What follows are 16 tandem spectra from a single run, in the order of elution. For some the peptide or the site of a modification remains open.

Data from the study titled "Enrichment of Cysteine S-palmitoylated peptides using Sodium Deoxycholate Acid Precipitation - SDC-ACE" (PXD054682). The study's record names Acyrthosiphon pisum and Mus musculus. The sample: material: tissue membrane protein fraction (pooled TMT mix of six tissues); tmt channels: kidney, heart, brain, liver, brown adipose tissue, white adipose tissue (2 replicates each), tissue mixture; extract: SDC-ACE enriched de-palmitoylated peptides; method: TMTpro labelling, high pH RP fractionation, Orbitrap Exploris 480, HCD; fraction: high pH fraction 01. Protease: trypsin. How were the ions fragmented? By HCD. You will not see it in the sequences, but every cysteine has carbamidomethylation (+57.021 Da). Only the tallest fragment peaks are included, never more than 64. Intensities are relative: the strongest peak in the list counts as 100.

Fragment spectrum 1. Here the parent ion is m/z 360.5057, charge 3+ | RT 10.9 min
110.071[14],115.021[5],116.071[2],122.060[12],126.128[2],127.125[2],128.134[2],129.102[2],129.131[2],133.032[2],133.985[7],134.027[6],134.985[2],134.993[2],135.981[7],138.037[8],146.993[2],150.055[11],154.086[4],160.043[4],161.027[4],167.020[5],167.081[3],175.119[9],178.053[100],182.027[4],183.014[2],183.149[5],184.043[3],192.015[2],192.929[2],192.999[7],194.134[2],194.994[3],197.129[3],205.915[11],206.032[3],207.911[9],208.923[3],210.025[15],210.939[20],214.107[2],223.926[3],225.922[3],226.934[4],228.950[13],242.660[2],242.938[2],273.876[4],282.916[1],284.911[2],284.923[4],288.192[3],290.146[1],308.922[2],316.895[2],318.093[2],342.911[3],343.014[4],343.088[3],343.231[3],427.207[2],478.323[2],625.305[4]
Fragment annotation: none
Top candidate: no reliable match

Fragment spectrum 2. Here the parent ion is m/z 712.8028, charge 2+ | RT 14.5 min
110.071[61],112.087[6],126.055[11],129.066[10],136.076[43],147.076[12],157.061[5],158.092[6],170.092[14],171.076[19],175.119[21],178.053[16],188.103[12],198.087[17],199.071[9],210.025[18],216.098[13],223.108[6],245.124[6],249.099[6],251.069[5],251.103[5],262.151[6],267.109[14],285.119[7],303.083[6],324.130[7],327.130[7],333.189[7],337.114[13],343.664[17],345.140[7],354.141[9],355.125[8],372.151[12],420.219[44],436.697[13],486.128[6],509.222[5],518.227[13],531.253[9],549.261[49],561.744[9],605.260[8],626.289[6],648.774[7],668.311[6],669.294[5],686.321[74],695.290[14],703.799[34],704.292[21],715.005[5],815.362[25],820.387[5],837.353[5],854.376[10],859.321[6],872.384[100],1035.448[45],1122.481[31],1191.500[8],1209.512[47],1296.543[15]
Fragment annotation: 110.071 (imm H) | 112.087 (imm R-NH3) | 136.076 (imm Y) | 158.092 (y1-NH3) | 175.119 (y1) | 188.103 (a2) | 198.087 (b2-H2O) | 199.071 (b2-NH3) | 216.098 (b2) | 223.108 (internal SY-CO) | 245.124 (y2-NH3) | 251.103 (internal SY) | 262.151 (y2) | 267.109 (internal Q[Deamidated]H) | 285.119 (b3-H2O) | 324.130 (internal GQ[Deamidated]H) | 333.189 (y3) | 343.664 (y6^2) | 354.141 (internal HES) | 372.151 (b4-H2O) | 420.219 (y4) | 436.697 (y8^2) | 509.222 (y9-H2O^2) | 518.227 (y9^2) | 531.253 (y5-H2O) | 549.261 (y5) | 561.744 (y10^2) | 605.260 (y11^2) | 648.774 (y12^2) | 668.311 (y6-H2O) | 669.294 (y6-NH3) | 686.321 (y6) | 703.799 (precursor-H2O^2) | 704.292 (precursor-NH3^2) | 815.362 (y7) | 854.376 (y8-H2O) | 859.321 (b8-NH3) | 872.384 (y8) | 1035.448 (y9) | 1122.481 (y10) | 1191.500 (y11-H2O) | 1209.512 (y11) | 1296.543 (y12)
Top candidate: QSSSYGQ[Deamidated]HESASR, 0.99
Mods: deamidation on Q7; Precursor mass error: -3.8 ppm; Share of listed intensity explained: 82%; Bonds covered: 12 of 12; Taxon: Homo sapiens; Stretches of unproven order: none

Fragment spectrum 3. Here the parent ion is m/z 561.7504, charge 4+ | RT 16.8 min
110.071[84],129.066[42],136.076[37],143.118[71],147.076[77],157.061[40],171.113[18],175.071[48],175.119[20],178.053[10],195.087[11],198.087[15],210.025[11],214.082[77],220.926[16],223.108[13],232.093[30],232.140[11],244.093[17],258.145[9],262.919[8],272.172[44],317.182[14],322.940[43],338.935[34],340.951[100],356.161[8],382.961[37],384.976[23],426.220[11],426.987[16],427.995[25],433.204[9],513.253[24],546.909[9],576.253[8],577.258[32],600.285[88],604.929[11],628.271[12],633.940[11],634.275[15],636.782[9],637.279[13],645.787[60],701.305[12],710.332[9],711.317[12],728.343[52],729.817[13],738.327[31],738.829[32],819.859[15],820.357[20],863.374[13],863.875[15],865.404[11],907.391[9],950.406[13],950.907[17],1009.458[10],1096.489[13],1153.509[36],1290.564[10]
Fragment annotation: 110.071 (imm H) | 136.076 (imm Y) | 143.118 (internal GL-CO) | 147.076 (a2) | 157.061 (b2-H2O) | 171.113 (internal GL) | 175.071 (b2) | 175.119 (y1) | 195.087 (internal HG) | 214.082 (b3-H2O) | 232.093 (b3) | 232.140 (y2) | 258.145 (internal SGL) | 356.161 (y7-NH3^2) | 426.220 (y4) | 433.204 (y8^2) | 513.253 (y5) | 546.909 (y16^3) | 577.258 (y12^2) | 600.285 (y6) | 604.929 (y18^3) | 633.940 (y19^3) | 634.275 (y19^3 iso1) | 636.782 (y13-H2O^2) | 637.279 (y13-NH3^2) | 645.787 (y13^2) | 701.305 (y14-NH3^2) | 710.332 (y7-H2O) | 711.317 (y7-NH3) | 728.343 (y7) | 729.817 (y15-NH3^2) | 738.327 (y15^2) | 738.829 (y15^2 iso1) | 819.859 (y16^2) | 820.357 (y16^2 iso1) | 863.374 (y17^2) | 863.875 (y17^2 iso1) | 865.404 (y8) | 950.406 (y19^2) | 950.907 (y19^2 iso1) | 1009.458 (y10) | 1096.489 (y11) | 1153.509 (y12) | 1290.564 (y13)
Top candidate: SSGLSSSYGQHGSGSHQSSGHGR, 0.99
Mods: none; Precursor mass error: +1.1 ppm; Share of listed intensity explained: 70%; Bonds covered: 18 of 22; Taxon: Homo sapiens; Specificity: one end was not made by the enzyme; Stretches of unproven order: G9-Q10, G14-S15, G20-H21

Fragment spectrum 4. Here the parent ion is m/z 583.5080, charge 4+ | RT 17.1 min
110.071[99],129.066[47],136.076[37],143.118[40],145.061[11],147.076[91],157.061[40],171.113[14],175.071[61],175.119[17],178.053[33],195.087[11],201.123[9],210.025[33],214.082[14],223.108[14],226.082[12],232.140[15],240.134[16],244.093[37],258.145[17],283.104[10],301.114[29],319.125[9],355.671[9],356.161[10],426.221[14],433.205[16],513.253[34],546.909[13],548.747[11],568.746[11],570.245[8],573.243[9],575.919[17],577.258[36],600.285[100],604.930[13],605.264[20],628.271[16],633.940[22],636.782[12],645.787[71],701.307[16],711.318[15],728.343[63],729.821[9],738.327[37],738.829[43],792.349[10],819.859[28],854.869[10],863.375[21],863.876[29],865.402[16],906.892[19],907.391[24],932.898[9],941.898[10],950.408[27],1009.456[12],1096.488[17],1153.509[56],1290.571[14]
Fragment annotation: 110.071 (imm H) | 136.076 (imm Y) | 143.118 (internal GL-CO) | 145.061 (internal SG) | 147.076 (a2) | 157.061 (b2-H2O) | 171.113 (internal GL) | 175.071 (b2) | 175.119 (y1) | 195.087 (internal HG) | 201.123 (internal LS) | 232.140 (y2) | 240.134 (internal SGL-H2O) | 244.093 (b3-H2O) | 258.145 (internal SGL) | 301.114 (b4-H2O) | 319.125 (b4) | 355.671 (y7-H2O^2) | 356.161 (y7-NH3^2) | 426.221 (y4) | 433.205 (y8^2) | 513.253 (y5) | 546.909 (y16^3) | 548.747 (y11^2) | 568.746 (y12-NH3^2) | 575.919 (y17^3) | 577.258 (y12^2) | 600.285 (y6) | 604.930 (y18^3) | 605.264 (y18^3 iso1) | 633.940 (y19^3) | 636.782 (y13-H2O^2) | 645.787 (y13^2) | 701.307 (y14-NH3^2) | 711.318 (y7-NH3) | 728.343 (y7) | 729.821 (y15-NH3^2) | 738.327 (y15^2) | 738.829 (y15^2 iso1) | 819.859 (y16^2) | 854.869 (y17-NH3^2) | 863.375 (y17^2) | 863.876 (y17^2 iso1) | 865.402 (y8) | 906.892 (y18^2) | 907.391 (y18^2 iso1) | 941.898 (y19-NH3^2) | 950.408 (y19^2) | 1009.456 (y10) | 1096.488 (y11) | 1153.509 (y12) | 1290.571 (y13)
Top candidate: SSSGLSSSYGQHGSGSHQSSGHGR, 0.99
Mods: none; Precursor mass error: +0.4 ppm; Share of listed intensity explained: 87%; Bonds covered: 18 of 23; Taxon: Homo sapiens; Specificity: one end was not made by the enzyme; Stretches of unproven order: S3-G4, G10-Q11, G15-S16, G21-H22

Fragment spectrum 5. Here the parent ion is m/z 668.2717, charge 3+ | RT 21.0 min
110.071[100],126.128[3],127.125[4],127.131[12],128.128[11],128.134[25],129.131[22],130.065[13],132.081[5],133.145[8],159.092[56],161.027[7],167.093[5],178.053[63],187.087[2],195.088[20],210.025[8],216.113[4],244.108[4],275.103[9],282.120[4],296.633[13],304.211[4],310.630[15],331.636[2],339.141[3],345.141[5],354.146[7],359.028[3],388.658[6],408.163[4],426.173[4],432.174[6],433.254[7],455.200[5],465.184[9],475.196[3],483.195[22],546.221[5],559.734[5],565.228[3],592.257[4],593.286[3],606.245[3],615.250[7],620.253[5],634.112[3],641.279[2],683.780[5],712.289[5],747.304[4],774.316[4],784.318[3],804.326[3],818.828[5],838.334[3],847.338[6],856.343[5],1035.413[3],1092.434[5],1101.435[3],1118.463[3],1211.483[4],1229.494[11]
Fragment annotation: 110.071 (imm H) | 159.092 (imm W) | 167.093 (a2) | 195.088 (b2) | 216.113 (internal GW-CO) | 244.108 (internal GW) | 282.120 (b3) | 310.630 (b7^2) | 339.141 (b4) | 345.141 (b8-H2O^2) | 354.146 (b8^2) | 388.658 (b9-H2O^2) | 408.163 (b5-H2O) | 426.173 (b5) | 432.174 (b10-H2O^2) | 455.200 (a6) | 465.184 (b6-H2O) | 475.196 (y5-H2O) | 483.195 (b6) | 592.257 (a7) | 606.245 (b13-H2O^2) | 615.250 (b13^2) | 620.253 (b7) | 683.780 (b14^2) | 712.289 (b15^2) | 774.316 (y8) | 784.318 (b17^2) | 818.828 (b18-H2O^2) | 847.338 (b19-H2O^2) | 856.343 (b19^2) | 1101.435 (b12) | 1211.483 (b13-H2O) | 1229.494 (b13)
Top candidate: HGSGSGHSSSYGQHGSGSGWS, 0.99
Mods: none; Precursor mass error: -0.9 ppm; Share of listed intensity explained: 57%; Bonds covered: 13 of 20; Taxon: Homo sapiens; Specificity: one end was not made by the enzyme; Stretches of unproven order: H1-G2, S9-G12, S16-G17, S18-G19, W20-S21

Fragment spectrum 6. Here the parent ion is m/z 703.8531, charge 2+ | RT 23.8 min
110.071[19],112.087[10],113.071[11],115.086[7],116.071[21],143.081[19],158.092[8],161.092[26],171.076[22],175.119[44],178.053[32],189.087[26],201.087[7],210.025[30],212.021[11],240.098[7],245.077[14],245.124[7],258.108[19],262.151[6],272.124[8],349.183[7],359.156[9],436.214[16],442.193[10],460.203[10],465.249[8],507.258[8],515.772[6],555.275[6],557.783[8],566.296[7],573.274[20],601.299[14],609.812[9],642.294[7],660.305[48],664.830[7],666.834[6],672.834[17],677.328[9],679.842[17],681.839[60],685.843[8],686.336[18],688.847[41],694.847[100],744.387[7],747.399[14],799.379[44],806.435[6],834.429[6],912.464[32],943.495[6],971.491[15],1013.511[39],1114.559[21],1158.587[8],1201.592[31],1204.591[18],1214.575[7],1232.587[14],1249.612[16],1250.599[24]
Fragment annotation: 110.071 (imm H) | 112.087 (imm R-NH3) | 158.092 (y1-NH3) | 161.092 (a2) | 171.076 (b2-H2O) | 175.119 (y1) | 189.087 (b2) | 245.124 (y2-NH3) | 258.108 (b3-H2O) | 262.151 (y2) | 349.183 (y3) | 359.156 (b4-H2O) | 436.214 (y4) | 460.203 (b5-H2O) | 465.249 (y8^2) | 507.258 (y9-NH3^2) | 515.772 (y9^2) | 557.783 (y10-NH3^2) | 566.296 (y10^2) | 573.274 (y5) | 601.299 (y11-NH3^2) | 609.812 (y11^2) | 642.294 (y6-H2O) | 660.305 (y6) | 694.847 (precursor-H2O^2) | 747.399 (b7) | 799.379 (y7-NH3) | 806.435 (a8) | 834.429 (b8) | 912.464 (y8-NH3) | 943.495 (a9) | 971.491 (b9) | 1013.511 (y9-NH3) | 1114.559 (y10-NH3) | 1201.592 (y11-NH3) | 1204.591 (a12) | 1214.575 (b12-H2O) | 1232.587 (b12)
Top candidate: STSTTIRSHSSSR, 0.99
Mods: none; Precursor mass error: +0.5 ppm; Share of listed intensity explained: 63%; Bonds covered: 10 of 12; Specificity: one end was not made by the enzyme; Stretches of unproven order: S1-T2, I6-R7

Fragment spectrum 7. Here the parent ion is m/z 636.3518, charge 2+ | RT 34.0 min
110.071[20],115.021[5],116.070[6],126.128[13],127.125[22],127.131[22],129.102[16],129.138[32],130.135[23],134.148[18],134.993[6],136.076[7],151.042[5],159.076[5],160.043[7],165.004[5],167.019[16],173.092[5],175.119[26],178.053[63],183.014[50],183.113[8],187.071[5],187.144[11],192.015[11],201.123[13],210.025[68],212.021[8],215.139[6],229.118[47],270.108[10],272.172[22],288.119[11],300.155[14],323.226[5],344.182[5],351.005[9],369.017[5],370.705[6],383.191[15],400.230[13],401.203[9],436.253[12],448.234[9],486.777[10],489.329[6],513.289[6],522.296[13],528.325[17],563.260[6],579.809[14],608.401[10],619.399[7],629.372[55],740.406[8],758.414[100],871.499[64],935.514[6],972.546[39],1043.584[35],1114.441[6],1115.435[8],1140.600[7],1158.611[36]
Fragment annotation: 159.076 (internal N[Deamidated]A-CO) | 173.092 (internal AT) | 175.119 (y1) | 187.071 (internal N[Deamidated]A) | 187.144 (internal TL-CO) | 201.123 (a2) | 215.139 (internal TL) | 229.118 (b2) | 270.108 (internal N[Deamidated]AT-H2O) | 272.172 (y2) | 288.119 (internal N[Deamidated]AT) | 300.155 (b3) | 344.182 (internal TLE) | 370.705 (y6-H2O^2) | 383.191 (b4-H2O) | 400.230 (y3) | 401.203 (b4) | 436.253 (y7^2) | 486.777 (y8^2) | 513.289 (y9-H2O^2) | 522.296 (y9^2) | 528.325 (y4) | 579.809 (y10^2) | 629.372 (y5) | 740.406 (y6-H2O) | 758.414 (y6) | 871.499 (y7) | 972.546 (y8) | 1043.584 (y9) | 1140.600 (y10-H2O) | 1158.611 (y10)
Top candidate: IN[Deamidated]ATLETKQPR, 0.99
Mods: deamidation on N2; Precursor mass error: +0.7 ppm; Share of listed intensity explained: 56%; Bonds covered: 10 of 10; Stretches of unproven order: none

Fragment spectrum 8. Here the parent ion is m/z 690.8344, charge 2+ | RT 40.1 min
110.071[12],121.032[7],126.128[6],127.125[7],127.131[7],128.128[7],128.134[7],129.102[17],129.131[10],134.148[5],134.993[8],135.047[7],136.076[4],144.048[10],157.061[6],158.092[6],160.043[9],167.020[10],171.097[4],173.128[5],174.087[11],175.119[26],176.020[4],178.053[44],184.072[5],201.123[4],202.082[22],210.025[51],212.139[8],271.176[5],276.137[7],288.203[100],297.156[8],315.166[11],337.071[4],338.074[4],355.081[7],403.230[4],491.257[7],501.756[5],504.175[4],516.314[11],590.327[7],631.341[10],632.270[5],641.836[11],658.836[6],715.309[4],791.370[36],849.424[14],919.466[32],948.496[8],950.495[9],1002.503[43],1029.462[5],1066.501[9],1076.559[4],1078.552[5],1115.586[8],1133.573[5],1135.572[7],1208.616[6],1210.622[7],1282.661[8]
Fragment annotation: 158.092 (y1-NH3) | 174.087 (a2) | 175.119 (y1) | 184.072 (b2-H2O) | 202.082 (b2) | 271.176 (y2-NH3) | 288.203 (y2) | 297.156 (b3-H2O) | 315.166 (b3) | 403.230 (y3) | 504.175 (internal CDID) | 516.314 (y4) | 631.341 (y5) | 658.836 (precursor-CH4SO^2) | 791.370 (y6) | 919.466 (y7) | 1002.503 (y8-CH4SO) | 1029.462 (b9-CH4SO) | 1066.501 (y8) | 1115.586 (y9-CH4SO)
Top candidate: NSIM[Oxidation]KCDIDIR, 0.99
Mods: oxidation on M4; Precursor mass error: +0.4 ppm; Share of listed intensity explained: 48%; Bonds covered: 9 of 10; Specificity: one end was not made by the enzyme; Stretches of unproven order: N1-S2

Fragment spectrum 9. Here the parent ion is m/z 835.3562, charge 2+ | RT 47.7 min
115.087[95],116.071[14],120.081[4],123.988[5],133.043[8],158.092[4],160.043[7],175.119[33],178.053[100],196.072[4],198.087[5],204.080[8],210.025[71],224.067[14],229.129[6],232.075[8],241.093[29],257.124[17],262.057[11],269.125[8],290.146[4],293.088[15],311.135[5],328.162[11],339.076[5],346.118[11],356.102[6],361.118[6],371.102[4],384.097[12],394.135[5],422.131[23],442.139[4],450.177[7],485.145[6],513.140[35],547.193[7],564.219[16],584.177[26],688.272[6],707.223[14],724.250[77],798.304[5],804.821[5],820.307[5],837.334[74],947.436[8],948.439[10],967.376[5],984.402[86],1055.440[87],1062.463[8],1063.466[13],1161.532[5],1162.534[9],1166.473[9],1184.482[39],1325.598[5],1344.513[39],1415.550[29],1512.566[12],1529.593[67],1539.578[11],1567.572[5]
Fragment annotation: 133.043 (a1) | 158.092 (y1-NH3) | 175.119 (y1) | 204.080 (a2) | 232.075 (b2) | 346.118 (b3) | 947.436 (y9) | 1062.463 (y10) | 1161.532 (y11)
Top candidate: CANYVN[Deamidated]GNMENAVGR, 0.60

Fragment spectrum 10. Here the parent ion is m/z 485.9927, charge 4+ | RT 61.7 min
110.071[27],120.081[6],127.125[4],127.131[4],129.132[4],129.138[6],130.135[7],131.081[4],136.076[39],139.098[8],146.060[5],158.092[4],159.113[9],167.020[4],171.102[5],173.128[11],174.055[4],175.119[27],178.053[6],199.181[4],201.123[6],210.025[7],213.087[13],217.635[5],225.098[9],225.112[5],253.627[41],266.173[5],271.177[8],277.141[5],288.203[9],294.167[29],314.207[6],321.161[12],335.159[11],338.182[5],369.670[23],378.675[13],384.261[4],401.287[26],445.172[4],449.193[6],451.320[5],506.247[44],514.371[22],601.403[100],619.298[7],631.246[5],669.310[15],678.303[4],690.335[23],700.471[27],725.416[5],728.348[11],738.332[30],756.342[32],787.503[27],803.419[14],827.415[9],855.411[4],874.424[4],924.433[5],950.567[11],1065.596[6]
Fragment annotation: 110.071 (imm H) | 158.092 (y1-NH3) | 175.119 (y1) | 225.098 (y3^2) | 449.193 (y3) | 619.298 (y5) | 631.246 (b5) | 690.335 (y6) | 803.419 (y7)
Top candidate: SSHTW[Dioxidation]VALSHIAGLCNR, 0.30

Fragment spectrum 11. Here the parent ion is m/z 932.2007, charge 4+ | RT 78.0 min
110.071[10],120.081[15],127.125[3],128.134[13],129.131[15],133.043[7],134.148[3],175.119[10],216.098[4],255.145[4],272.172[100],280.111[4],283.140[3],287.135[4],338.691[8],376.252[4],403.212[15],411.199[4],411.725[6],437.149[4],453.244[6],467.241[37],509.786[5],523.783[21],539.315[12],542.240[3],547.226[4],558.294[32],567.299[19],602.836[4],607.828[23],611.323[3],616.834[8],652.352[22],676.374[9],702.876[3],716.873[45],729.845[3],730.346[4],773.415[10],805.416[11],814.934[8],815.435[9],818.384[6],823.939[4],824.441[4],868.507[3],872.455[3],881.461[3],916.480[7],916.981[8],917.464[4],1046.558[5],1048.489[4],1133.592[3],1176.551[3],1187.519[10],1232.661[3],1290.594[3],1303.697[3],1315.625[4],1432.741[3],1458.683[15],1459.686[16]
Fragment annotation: 110.071 (imm H) | 120.081 (imm F) | 133.043 (imm C(cam)) | 175.119 (y1) | 216.098 (b2) | 716.873 (b13^2) | 773.415 (b14^2) | 916.981 (b17^2) | 1432.741 (b13)
Top candidate: QSIFRNIGTGVMQIETGPANHIFSCGADGTMKMR picked at isotope +1, 0.50; or QSIFRNIGTGVMQIETGPAN[Deamidated]HIFSCGADGTMKMR, 0.05
Either deamidation, or the instrument picked a heavier isotope.

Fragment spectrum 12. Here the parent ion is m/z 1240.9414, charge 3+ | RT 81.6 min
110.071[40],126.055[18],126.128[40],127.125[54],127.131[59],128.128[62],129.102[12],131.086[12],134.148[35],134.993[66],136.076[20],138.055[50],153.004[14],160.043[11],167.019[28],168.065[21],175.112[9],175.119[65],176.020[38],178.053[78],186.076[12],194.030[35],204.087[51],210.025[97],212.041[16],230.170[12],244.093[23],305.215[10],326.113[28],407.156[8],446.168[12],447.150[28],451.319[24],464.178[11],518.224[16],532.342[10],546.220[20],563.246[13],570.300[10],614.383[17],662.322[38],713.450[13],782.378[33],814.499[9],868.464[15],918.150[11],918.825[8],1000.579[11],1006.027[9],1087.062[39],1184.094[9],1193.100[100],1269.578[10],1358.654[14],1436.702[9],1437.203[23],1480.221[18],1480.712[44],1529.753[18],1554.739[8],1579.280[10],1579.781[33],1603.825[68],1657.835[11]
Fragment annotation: 136.076 (imm Y) | 175.119 (y1) | 244.093 (b2) | 407.156 (b3) | 446.168 (b4-H2O) | 447.150 (b4-NH3) | 464.178 (b4) | 546.220 (b5-NH3) | 563.246 (b5) | 868.464 (y8) | 1087.062 (y20^2) | 1184.094 (y22-H2O^2) | 1193.100 (y22^2) | 1358.654 (y25^2) | 1436.702 (y27^2) | 1437.203 (y27^2 iso1) | 1480.221 (y28^2) | 1480.712 (y28^2 iso1) | 1529.753 (y29^2) | 1579.280 (y30^2) | 1579.781 (y30^2 iso1) | 1603.825 (y15)
Top candidate: QDYGVVVSGVSEDPDLANRN[Deamidated]GPYSFALGPNPTVQR picked at isotope +1, 0.80; or QDYGVVVSGVSEDPDLAN[Deamidated]RNGPYSFALGPNPTVQR picked at isotope +1, 0.10
Taxon: Mus musculus

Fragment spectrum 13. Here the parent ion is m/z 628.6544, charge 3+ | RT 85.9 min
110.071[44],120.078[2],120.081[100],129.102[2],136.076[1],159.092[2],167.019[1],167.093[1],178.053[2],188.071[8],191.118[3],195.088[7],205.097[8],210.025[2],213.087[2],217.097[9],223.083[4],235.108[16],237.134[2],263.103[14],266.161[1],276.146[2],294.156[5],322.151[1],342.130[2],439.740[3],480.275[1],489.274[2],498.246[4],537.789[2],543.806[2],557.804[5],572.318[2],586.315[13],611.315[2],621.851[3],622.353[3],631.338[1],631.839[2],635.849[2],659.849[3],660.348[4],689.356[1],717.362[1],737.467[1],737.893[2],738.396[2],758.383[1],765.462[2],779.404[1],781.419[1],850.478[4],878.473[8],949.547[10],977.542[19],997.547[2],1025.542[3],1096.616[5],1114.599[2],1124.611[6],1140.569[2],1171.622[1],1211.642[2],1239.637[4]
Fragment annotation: 110.071 (imm H) | 120.081 (imm F) | 159.092 (imm W) | 167.093 (internal HG-CO) | 195.088 (internal HG) | 205.097 (y1) | 213.087 (internal PD) | 235.108 (a2) | 237.134 (internal VH) | 263.103 (b2) | 294.156 (internal VHG) | 342.130 (internal PDE) | 498.246 (y4) | 611.315 (internal PDELR) | 737.893 (y13^2) | 738.396 (y13^2 iso1)
Top candidate: FDFPDELRPAVVHGVW, 0.70

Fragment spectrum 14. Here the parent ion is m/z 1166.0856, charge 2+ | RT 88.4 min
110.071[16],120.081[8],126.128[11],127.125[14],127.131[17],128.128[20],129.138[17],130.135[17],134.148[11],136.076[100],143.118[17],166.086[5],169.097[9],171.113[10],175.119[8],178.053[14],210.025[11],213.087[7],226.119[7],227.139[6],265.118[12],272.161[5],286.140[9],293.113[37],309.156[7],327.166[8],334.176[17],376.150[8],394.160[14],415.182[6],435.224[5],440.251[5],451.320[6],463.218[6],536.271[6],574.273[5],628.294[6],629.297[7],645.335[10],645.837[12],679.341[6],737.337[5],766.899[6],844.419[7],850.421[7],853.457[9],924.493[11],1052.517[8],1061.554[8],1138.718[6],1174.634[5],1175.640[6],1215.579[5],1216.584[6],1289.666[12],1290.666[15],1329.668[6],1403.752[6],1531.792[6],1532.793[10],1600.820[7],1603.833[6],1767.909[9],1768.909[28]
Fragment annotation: 110.071 (imm H) | 120.081 (imm F) | 136.076 (imm Y) | 143.118 (a2) | 166.086 (y1) | 171.113 (b2) | 226.119 (internal PAG) | 272.161 (internal GTI) | 327.166 (internal TPAG) | 334.176 (b3) | 376.150 (internal YET-H2O) | 394.160 (internal YET) | 435.224 (a4) | 440.251 (internal PAGTI) | 463.218 (b4) | 844.419 (y7) | 1052.517 (y9) | 1215.579 (y10) | 1216.584 (y10 iso1) | 1767.909 (y16)
Top candidate: GIYETPAGTILYHAHLDIEAF, 0.85
Mods: none; Precursor mass error: -0.7 ppm; Share of listed intensity explained: 38%; Bonds covered: 8 of 20; Taxon: Mus musculus; Specificity: one end was not made by the enzyme; Stretches of unproven order: G1-I2, P6-L11, H13-A14, H15-A20

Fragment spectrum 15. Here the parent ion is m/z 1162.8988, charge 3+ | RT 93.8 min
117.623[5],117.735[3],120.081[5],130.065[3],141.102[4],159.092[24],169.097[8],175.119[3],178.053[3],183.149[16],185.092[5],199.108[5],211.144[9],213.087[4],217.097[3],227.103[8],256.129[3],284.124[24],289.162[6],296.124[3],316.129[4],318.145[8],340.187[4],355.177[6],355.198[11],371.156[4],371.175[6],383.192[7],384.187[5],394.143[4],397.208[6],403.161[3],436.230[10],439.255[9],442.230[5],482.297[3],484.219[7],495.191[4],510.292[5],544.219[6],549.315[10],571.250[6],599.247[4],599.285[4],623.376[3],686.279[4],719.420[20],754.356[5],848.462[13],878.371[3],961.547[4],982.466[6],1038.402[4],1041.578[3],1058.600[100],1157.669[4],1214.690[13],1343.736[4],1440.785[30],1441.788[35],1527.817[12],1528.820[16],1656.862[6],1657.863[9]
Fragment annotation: 120.081 (imm F) | 159.092 (imm W) | 175.119 (y1) | 284.124 (internal DPA) | 289.162 (y3) | 355.177 (internal PAW) | 371.175 (internal CPI) | 383.192 (internal PEGV) | 397.208 (internal PIDA) | 436.230 (y4) | 484.219 (internal PAWE) | 510.292 (internal PIDAI) | 549.315 (y5) | 623.376 (internal PIDAII) | 848.462 (y8) | 961.547 (y9) | 1041.578 (y10-NH3) | 1058.600 (y10) | 1157.669 (y11) | 1214.690 (y12) | 1343.736 (y13) | 1440.785 (y14) | 1441.788 (y14 iso1)
Top candidate: FCVPARQCPIM[Oxidation]DPAWEAPEGVPIDAIIFGGR picked at isotope +1, 0.60; or FCVPARQCPIMDPAWEAP[Oxidation]EGVPIDAIIFGGR picked at isotope +1, 0.10; or FCVP[Oxidation]ARQCPIMDPAWEAPEGVPIDAIIFGGR picked at isotope +1, 0.05; or FCVPARQCP[Oxidation]IMDPAWEAPEGVPIDAIIFGGR picked at isotope +1, 0.05
The site of the modification is ambiguous.

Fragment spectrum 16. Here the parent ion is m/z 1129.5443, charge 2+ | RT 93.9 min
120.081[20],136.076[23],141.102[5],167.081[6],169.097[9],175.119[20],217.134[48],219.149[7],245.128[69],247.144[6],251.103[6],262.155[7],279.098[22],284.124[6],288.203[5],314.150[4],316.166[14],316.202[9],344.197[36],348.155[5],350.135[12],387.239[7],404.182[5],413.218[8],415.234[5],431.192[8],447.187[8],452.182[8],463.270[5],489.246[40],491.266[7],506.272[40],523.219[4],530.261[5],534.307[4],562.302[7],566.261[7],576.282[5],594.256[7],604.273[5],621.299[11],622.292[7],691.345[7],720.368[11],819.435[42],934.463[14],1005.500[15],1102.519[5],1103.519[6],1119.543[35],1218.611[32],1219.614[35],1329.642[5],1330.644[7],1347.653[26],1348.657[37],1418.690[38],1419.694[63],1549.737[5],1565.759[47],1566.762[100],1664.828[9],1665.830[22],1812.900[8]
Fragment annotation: 120.081 (imm F) | 136.076 (imm Y) | 141.102 (internal AP-CO) | 169.097 (internal AP) | 175.119 (y1) | 217.134 (internal PF-CO) | 219.149 (internal FV-CO) | 245.128 (internal PF) | 247.144 (internal FV) | 251.103 (a2) | 279.098 (b2) | 284.124 (internal DAP) | 288.203 (y2) | 316.166 (internal APF) | 344.197 (internal PFV) | 348.155 (internal FAE) | 350.135 (b3) | 415.234 (internal APFV) | 431.192 (internal DAPF) | 447.187 (b4) | 489.246 (y3-NH3) | 491.266 (internal PFVF) | 506.272 (y3) | 562.302 (internal PFVFA) | 566.261 (a5) | 594.256 (b5) | 604.273 (y4-NH3) | 621.299 (y4) | 691.345 (internal PFVFAE) | 720.368 (y5) | 819.435 (y6) | 934.463 (y7) | 1005.500 (y8) | 1102.519 (y9-NH3) | 1103.519 (y9-NH3 iso1) | 1119.543 (y9) | 1218.611 (y10) | 1219.614 (y10 iso1) | 1329.642 (y11-H2O) | 1330.644 (y11-H2O iso1) | 1347.653 (y11) | 1348.657 (y11 iso1) | 1418.690 (y12) | 1419.694 (y12 iso1) | 1565.759 (y13) | 1664.828 (y14)
Top candidate: YDAPFVFAEVNADVVDW[Dioxidation]IR, 0.90
Mods: dioxidation on W17; Precursor mass error: +2.2 ppm; Share of listed intensity explained: 80%; Bonds covered: 17 of 18; Taxon: Mus musculus; Stretches of unproven order: Y1-D2